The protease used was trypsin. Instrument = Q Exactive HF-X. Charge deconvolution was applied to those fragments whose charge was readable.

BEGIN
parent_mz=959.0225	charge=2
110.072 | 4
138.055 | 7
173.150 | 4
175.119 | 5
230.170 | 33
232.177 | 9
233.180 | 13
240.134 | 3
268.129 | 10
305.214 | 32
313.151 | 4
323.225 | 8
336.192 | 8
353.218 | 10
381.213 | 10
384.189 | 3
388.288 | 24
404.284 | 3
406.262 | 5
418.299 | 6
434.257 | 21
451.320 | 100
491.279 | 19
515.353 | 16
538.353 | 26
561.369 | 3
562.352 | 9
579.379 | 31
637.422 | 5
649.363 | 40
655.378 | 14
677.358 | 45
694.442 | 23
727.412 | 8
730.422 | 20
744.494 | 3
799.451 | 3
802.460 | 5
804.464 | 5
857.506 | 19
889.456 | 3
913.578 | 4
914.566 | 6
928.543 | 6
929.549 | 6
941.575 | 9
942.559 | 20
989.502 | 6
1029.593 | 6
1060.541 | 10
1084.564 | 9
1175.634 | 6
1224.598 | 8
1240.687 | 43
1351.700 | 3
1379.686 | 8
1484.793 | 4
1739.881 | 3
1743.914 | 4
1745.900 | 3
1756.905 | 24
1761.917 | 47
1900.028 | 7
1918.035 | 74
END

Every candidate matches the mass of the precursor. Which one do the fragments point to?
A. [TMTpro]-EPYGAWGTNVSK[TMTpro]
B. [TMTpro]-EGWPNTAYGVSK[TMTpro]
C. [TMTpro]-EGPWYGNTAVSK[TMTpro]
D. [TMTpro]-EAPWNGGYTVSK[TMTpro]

Pick B, [TMTpro]-EGWPNTAYGVSK[TMTpro]. Matched b and y ions: 5 for A, 14 for B, 6 for C and 5 for D.

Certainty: firm
Peak annotations: cleaved tag = 305.214; internal PNT = 313.151; internal PNTA = 384.189; a1 = 406.262; b1 = 434.257; y1 = 451.320; b2 = 491.279; y2 = 538.353; y3 = 637.422; a3 = 649.363; b3 = 677.358; y4 = 694.442; y5 = 857.506; y6 = 928.543; y6 isotope = 929.549; b6 = 989.502; y7 = 1029.593; b7 = 1060.541; y9 = 1240.687; a10 = 1351.700; b10 = 1379.686